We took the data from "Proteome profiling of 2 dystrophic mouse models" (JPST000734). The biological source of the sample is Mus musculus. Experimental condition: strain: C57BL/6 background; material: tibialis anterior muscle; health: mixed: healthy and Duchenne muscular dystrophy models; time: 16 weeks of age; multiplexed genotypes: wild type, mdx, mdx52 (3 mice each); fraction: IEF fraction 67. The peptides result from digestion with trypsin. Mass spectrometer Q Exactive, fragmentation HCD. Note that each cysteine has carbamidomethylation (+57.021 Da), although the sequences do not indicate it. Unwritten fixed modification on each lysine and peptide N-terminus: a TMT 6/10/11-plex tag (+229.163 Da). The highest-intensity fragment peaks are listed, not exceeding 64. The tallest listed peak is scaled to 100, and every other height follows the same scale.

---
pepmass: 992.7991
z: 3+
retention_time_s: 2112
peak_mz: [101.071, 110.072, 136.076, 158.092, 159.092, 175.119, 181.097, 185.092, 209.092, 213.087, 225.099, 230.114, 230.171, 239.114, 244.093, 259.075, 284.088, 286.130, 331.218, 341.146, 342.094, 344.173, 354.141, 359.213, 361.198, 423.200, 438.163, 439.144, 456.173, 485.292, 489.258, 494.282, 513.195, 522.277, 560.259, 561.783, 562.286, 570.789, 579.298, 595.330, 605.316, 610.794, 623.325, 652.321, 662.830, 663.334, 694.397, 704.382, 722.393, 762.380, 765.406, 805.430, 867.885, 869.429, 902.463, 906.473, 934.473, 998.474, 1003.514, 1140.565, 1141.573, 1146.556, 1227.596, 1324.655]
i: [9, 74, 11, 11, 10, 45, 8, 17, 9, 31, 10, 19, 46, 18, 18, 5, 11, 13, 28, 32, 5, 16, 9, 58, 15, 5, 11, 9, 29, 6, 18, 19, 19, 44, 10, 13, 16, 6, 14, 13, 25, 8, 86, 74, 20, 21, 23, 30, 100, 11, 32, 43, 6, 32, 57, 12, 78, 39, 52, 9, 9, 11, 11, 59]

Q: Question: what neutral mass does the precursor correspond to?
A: Applying (m/z − 1.00728) × 3 yields 2975.375 Da.

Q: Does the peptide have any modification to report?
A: Affirmative: oxidation on M5.

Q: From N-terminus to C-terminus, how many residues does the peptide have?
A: Residue count: 23.

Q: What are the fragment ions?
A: 101.071: immonium Q, 110.072: immonium H, 136.076: immonium Y, 158.092: y1-NH3, 159.092: immonium W, 175.119: y1, 185.092: internal-PS, 213.087: internal-PD, 225.099: internal-SH, 230.171: cleaved tag, 239.114: internal-HT, 244.093: internal-DQ, 331.218: a1, 341.146: internal-PDQ, 344.173: y2-NH3, 359.213: b1, 361.198: y2, 423.200: internal-PSHT, 456.173: internal-PDQD, 489.258: y3, 494.282: a2, 513.195: internal-PDQDG, 522.277: b2, 560.259: internal-PSHTH, 561.783: y8-H2O(2+), 562.286: y8-H2O(2+) iso1, 570.789: y8(2+), 595.330: a3, 605.316: b3-H2O, 623.325: b3, 652.321: y4, 662.830: y10(2+), 663.334: y10(2+) iso1, 694.397: a4, 704.382: b4-H2O, 722.393: b4, 762.380: y13(2+), 765.406: y5, 805.430: b5-CH4SO, 869.429: b5, 902.463: y6, 934.473: b6-CH4SO, 998.474: b6, 1003.514: y7, 1140.565: y8, 1141.573: y8 iso1, 1146.556: b8-CH4SO, 1227.596: y9, 1324.655: y10

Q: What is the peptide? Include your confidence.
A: EYTVM[+15.9949]EPDQDGAAPSHTHIYQWR, very high

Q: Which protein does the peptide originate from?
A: Nidogen-1 (Nid1, P10493), residues 586 to 608.

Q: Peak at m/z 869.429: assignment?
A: The ion at m/z 869.429 is b5, corresponding to the first 5 residues (EYTVM), charge 1+.

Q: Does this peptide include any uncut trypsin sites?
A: None present.

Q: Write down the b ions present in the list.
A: b1, b2, b3, b4, b5 and b6.